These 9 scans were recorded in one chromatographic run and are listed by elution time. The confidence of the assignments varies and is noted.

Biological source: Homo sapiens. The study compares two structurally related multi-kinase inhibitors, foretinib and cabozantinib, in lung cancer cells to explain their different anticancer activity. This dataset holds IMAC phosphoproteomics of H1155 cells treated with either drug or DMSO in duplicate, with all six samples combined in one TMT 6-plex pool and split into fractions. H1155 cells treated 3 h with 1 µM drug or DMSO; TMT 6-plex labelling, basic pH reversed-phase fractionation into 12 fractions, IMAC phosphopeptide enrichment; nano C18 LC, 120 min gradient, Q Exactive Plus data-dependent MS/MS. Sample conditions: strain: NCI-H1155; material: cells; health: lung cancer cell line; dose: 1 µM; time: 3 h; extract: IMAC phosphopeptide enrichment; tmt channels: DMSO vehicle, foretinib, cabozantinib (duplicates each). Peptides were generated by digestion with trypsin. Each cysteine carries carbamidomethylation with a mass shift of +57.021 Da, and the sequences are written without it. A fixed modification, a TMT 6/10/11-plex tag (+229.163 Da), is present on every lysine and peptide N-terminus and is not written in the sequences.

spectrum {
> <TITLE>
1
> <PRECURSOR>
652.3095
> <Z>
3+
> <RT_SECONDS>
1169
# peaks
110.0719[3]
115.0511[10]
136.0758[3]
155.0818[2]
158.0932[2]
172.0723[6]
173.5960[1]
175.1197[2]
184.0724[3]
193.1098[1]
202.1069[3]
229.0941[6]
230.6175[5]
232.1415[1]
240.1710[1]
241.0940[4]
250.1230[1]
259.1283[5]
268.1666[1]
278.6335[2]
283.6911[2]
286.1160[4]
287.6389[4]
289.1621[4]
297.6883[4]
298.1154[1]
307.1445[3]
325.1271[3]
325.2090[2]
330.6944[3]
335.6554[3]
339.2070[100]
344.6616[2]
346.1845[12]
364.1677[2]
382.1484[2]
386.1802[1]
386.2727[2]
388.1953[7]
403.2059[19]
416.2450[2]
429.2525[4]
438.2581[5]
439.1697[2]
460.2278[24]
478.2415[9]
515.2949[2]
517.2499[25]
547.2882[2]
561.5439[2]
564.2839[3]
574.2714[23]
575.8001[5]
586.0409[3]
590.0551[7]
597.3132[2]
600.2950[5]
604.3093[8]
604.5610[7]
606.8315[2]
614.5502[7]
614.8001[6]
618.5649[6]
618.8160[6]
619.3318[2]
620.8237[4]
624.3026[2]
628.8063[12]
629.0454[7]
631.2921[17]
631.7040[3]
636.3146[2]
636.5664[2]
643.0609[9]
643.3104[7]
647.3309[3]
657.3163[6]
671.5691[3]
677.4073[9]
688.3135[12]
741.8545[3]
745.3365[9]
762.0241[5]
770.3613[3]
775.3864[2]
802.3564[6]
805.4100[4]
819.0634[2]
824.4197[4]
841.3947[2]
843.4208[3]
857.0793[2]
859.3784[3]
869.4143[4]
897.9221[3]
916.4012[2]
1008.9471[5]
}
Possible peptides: unknown

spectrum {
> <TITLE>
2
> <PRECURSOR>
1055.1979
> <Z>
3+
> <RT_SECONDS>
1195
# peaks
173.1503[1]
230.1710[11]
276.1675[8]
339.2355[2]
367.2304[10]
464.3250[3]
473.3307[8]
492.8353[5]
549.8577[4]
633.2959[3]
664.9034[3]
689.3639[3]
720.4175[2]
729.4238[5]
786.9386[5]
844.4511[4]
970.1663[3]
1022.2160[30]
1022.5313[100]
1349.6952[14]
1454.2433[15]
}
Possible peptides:
  HPKGEEGS[+79.9663]DDDETENGPKPK via the M+1 peak, 90%
Modifications: phosphorylation on S8; Taxon: Homo sapiens
Marked peaks:
230.1710	cleaved tag
339.2355	a1
367.2304	b1
464.3250	y4(2+)
473.3307	y2
492.8353	y5(2+)
549.8577	y6(2+)
664.9034	y8(2+)
689.3639	b9-98(2+)
720.4175	y9-18(2+)
729.4238	y9(2+)
786.9386	y10(2+)
844.4511	y11(2+)
1022.2160	parent-98(3+)
1349.6952	y19-98(2+)

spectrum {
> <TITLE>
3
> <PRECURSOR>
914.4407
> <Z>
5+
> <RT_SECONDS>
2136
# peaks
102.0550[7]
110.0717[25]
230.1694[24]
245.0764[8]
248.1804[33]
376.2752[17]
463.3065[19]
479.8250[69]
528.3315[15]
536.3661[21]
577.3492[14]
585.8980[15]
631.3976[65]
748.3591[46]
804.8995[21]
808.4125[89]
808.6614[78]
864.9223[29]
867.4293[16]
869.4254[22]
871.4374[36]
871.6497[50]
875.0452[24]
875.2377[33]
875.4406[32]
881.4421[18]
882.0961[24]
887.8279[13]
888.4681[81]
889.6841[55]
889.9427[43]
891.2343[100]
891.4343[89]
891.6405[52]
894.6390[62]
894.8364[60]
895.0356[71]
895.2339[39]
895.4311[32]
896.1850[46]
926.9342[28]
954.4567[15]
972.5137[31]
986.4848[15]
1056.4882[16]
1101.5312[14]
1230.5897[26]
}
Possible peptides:
  QAVSELDEEQHLEDEELQPPRSKTPS[+79.9663]S[+79.9663]PCPASK via the M+2 peak, 30%
  QAVSELDEEQHLEDEELQPPRSKT[+79.9663]PSS[+79.9663]PCPASK via the M+2 peak, 25%
  QAVSELDEEQHLEDEELQPPRS[+79.9663]KTPSS[+79.9663]PCPASK via the M+2 peak, 25%
  QAVSELDEEQHLEDEELQPPRS[+79.9663]KTPS[+79.9663]SPCPASK via the M+2 peak, 5%
Too few site-determining ions to place the modification firmly.
Marked peaks (top candidate):
102.0550	imm(E)
110.0717	imm(H)
230.1694	cleaved tag
376.2752	y1
463.3065	y2
528.3315	b3
631.3976	y4
748.3591	b11(2+)
804.8995	b12(2+)
869.4254	b13(2+)
871.4374	y6-17
888.4681	y6
926.9342	b14(2+)
972.5137	b7
1230.5897	b9

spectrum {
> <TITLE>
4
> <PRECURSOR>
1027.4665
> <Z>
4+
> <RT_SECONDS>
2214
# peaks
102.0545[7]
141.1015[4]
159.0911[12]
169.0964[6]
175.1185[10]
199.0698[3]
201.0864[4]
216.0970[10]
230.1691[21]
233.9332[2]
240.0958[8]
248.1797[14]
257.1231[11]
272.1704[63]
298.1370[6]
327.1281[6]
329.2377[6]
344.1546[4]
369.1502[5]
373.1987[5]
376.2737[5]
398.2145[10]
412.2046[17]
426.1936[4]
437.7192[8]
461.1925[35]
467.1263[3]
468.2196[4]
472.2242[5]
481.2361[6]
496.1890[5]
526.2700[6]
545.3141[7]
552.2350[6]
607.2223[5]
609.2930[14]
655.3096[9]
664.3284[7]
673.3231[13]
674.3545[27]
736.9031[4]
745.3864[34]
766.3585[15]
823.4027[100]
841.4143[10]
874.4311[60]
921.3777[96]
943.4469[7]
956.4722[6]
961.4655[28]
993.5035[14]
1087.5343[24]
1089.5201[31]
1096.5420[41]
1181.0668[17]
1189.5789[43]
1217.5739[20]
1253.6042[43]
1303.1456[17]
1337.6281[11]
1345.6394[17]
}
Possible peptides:
  VSEEAESQQQWDTSKGEQVS[+79.9663]QN[+0.9840]GLPAEQGS[+79.9663]PR via the M+1 peak, 75%
  VSEEAESQQQWDTSKGEQVS[+79.9663]QNGLPAEQGS[+79.9663]PR via the M+2 peak, 10%
The 1 Da shift has two readings: isotope or deamidation.
Taxon: Homo sapiens
Marked peaks (top candidate):
102.0545	imm(E)
141.1015	int(PA-28)
159.0911	imm(W)
169.0964	int(PA)
175.1185	y1
201.0864	int(EA)
216.0970	int(SQ)
230.1691	cleaved tag
257.1231	int(QQ)
272.1704	y2
298.1370	int(PAE)
329.2377	b1
344.1546	int(SQQ)
398.2145	y4-98
412.2046	y8-98(2+)
426.1936	int(PAEQ)
461.1925	y8(2+)
496.1890	y4
526.2700	y5-98
545.3141	b3
607.2223	y5-17
655.3096	y6-98
674.3545	b4
745.3864	b5
823.4027	y8-98
874.4311	b6
921.3777	y8
943.4469	b7-18
961.4655	b7
993.5035	y10-98
1087.5343	b15-18(2+)
1089.5201	b8
1096.5420	b15(2+)
1181.0668	b17-17(2+)
1189.5789	b17(2+)
1217.5739	b9
1253.6042	b18(2+)
1303.1456	b19(2+)
1345.6394	b10

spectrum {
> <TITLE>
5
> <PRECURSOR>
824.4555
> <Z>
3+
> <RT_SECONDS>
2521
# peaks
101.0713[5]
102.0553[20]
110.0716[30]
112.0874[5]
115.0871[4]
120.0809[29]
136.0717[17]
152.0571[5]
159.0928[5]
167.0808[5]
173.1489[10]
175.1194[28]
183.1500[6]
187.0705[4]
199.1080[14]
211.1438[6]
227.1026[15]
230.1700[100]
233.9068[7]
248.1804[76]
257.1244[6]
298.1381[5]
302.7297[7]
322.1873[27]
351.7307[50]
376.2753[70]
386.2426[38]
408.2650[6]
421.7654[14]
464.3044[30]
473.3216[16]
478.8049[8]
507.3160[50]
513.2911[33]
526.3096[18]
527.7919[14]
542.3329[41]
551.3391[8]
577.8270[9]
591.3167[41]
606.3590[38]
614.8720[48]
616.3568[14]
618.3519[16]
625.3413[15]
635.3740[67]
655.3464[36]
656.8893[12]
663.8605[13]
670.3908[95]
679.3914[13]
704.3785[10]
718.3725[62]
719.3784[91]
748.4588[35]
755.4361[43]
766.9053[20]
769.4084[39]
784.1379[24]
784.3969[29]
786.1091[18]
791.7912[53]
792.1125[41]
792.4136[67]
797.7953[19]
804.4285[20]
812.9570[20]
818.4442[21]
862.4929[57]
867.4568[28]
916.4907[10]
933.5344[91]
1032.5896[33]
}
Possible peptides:
  KDS[+79.9663]AIQQQVANLQMK via the M+2 peak, 99%
Modifications: phosphorylation on S3; Taxon: Homo sapiens
Marked peaks:
101.0713	imm(Q)
230.1700	cleaved tag
257.1244	int(QQ)
351.7307	b2(2+)
376.2753	y1
386.2426	b3-98(2+)
421.7654	b4-98(2+)
507.3160	y2
542.3329	b6-98(2+)
591.3167	b6(2+)
606.3590	b7-98(2+)
618.3519	y3-17
635.3740	y3
655.3464	b7(2+)
670.3908	b8-98(2+)
719.3784	b8(2+)
748.4588	y4
755.4361	b10-98(2+)
804.4285	b10(2+)
862.4929	y5
933.5344	y6

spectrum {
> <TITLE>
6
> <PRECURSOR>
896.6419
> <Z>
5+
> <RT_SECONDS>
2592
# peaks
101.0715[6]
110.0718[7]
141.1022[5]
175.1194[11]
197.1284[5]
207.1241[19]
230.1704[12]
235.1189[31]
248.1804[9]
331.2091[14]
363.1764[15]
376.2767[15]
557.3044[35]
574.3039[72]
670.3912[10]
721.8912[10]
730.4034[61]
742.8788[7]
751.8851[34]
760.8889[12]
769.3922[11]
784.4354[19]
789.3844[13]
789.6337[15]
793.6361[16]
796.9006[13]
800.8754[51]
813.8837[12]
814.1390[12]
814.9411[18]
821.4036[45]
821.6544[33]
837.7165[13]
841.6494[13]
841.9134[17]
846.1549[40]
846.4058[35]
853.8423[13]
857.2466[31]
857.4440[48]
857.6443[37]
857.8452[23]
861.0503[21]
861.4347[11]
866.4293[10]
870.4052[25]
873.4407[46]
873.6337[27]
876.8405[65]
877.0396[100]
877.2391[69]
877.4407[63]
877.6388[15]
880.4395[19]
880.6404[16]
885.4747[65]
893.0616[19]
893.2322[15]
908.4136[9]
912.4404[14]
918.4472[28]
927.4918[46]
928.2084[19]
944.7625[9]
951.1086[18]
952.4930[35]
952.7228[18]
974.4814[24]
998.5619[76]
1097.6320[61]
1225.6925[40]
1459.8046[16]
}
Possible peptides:
  SSTS[+79.9663]PCGTSKS[+79.9663]PNREWEVLQPAPHQVITNLPEGVR via the M+2 peak, 45%
  SST[+79.9663]SPCGTSKS[+79.9663]PNREWEVLQPAPHQVITNLPEGVR via the M+2 peak, 10%
  SS[+79.9663]TSPCGTSKS[+79.9663]PNREWEVLQPAPHQVITNLPEGVR via the M+2 peak, 10%
  SSTS[+79.9663]PCGTS[+79.9663]KSPNREWEVLQPAPHQVITNLPEGVR via the M+2 peak, 5%
Too few site-determining ions to place the modification firmly.
Marked peaks (top candidate):
101.0715	imm(Q)
110.0718	imm(H)
175.1194	y1
230.1704	cleaved tag
331.2091	y3
363.1764	int(PHQ)
557.3044	y5
574.3039	b4-98
670.3912	y6
721.8912	y13-17(2+)
730.4034	y13(2+)
784.4354	y7
800.8754	b11-98(2+)
885.4747	y8
998.5619	y9
1097.6320	y10
1225.6925	y11
1459.8046	y13

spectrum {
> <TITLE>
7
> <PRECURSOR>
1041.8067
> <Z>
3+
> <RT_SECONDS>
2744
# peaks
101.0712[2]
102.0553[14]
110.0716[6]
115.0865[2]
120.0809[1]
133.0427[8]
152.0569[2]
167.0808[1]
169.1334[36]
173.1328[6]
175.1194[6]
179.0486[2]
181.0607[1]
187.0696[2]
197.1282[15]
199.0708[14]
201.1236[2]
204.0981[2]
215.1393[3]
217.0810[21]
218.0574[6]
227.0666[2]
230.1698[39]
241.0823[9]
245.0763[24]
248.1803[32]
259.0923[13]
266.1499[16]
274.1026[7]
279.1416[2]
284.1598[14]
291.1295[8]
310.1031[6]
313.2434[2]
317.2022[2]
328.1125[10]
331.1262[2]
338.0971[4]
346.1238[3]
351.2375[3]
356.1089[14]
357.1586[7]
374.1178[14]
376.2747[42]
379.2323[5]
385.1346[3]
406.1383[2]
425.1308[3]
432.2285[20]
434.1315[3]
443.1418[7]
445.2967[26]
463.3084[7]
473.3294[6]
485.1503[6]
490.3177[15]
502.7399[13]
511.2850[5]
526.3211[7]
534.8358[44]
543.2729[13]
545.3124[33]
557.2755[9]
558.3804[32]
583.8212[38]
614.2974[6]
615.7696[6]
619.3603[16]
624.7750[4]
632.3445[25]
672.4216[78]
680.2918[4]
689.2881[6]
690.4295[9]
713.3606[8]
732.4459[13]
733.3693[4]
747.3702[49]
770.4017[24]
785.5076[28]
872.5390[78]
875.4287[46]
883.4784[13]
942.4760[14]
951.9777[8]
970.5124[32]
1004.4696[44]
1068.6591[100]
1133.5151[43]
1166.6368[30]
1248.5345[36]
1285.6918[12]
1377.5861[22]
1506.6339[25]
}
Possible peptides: no confident match

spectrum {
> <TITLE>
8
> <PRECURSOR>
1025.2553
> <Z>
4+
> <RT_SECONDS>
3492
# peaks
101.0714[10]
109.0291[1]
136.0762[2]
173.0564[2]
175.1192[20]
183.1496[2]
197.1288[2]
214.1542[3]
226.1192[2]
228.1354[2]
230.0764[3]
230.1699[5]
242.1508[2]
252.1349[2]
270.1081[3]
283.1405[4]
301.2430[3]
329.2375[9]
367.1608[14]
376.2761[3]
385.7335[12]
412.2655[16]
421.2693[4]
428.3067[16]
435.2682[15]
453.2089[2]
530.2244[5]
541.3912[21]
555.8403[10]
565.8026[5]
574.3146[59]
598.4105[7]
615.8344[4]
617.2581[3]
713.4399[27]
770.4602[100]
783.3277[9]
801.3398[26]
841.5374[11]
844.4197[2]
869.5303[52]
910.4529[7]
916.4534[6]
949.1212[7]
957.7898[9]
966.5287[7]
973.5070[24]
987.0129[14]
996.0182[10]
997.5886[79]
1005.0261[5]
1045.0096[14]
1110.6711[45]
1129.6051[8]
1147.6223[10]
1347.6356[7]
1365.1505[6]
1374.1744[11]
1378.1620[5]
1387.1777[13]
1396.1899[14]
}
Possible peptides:
  VVLGDGVQLPPGDYSTT[+79.9663]PGGTLFSTT[+79.9663]PGGTRIIYDR via the M+1 peak, 50%
  VVLGDGVQLPPGDYS[+79.9663]TTPGGTLFSTT[+79.9663]PGGTRIIYDR via the M+1 peak, 15%
  VVLGDGVQLPPGDY[+79.9663]STTPGGTLFSTT[+79.9663]PGGTRIIYDR via the M+1 peak, 10%
  VVLGDGVQLPPGDYST[+79.9663]TPGGTLFSTT[+79.9663]PGGTRIIYDR via the M+1 peak, 5%
Too few site-determining ions to place the modification firmly.
Marked peaks (top candidate):
101.0714	imm(Q)
136.0762	imm(Y)
173.0564	int(GD)
175.1192	y1
214.1542	int(QL-28)
228.1354	int(VQ)
230.0764	int(GDG)
230.1699	cleaved tag
242.1508	int(QL)
252.1349	int(PPG)
270.1081	int(PGD)
301.2430	a1
329.2375	b1
367.1608	int(PPGD)
428.3067	b2
453.2089	y3
530.2244	int(PPGDY)
541.3912	b3
565.8026	y10-17(2+)
574.3146	y10(2+)
598.4105	b4
615.8344	y11-98(2+)
617.2581	int(PPGDYS)
713.4399	b5
770.4602	b6
841.5374	a7
869.5303	b7
996.0182	y19-98(2+)
997.5886	b8
1045.0096	y19(2+)
1110.6711	b9
1129.6051	y10-18
1147.6223	y10

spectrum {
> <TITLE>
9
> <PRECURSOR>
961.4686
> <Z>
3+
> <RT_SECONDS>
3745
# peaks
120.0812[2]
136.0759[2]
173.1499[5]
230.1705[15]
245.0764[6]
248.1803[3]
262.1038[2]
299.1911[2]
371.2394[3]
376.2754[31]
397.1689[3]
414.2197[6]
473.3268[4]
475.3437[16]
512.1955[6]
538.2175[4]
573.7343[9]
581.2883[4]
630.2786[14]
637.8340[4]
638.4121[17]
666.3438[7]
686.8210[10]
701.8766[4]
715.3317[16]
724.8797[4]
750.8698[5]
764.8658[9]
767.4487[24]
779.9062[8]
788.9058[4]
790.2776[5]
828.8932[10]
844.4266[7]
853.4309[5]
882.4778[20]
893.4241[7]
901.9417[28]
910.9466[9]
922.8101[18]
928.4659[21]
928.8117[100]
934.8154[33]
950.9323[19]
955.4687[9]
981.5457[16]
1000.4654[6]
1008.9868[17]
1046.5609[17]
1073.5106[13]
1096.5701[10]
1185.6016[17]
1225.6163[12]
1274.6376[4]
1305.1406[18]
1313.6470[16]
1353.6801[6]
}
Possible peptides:
  S[+79.9663]DYDREALLGVQEDVDEYVK via the M+1 peak, 99%
Modifications: phosphorylation on S1; Taxon: Homo sapiens
Marked peaks:
136.0759	imm(Y)
230.1705	cleaved tag
245.0764	int(ED)
376.2754	y1
397.1689	b1
414.2197	b2-98
475.3437	y2
512.1955	b2
538.2175	b6(2+)
573.7343	b7(2+)
581.2883	b8-98(2+)
630.2786	b8(2+)
637.8340	b9-98(2+)
638.4121	y3
666.3438	b10-98(2+)
686.8210	b9(2+)
715.3317	b10(2+)
764.8658	b11(2+)
767.4487	y4
779.9062	b12-98(2+)
828.8932	b12(2+)
844.4266	b13-98(2+)
882.4778	y5
893.4241	b13(2+)
901.9417	b14-98(2+)
950.9323	b14(2+)
955.4687	parent-17(3+)
981.5457	y6
1000.4654	b15(2+)
1008.9868	b16-98(2+)
1046.5609	y16(2+)
1073.5106	b17-98(2+)
1096.5701	y7
1185.6016	y18(2+)
1225.6163	y8
1353.6801	y9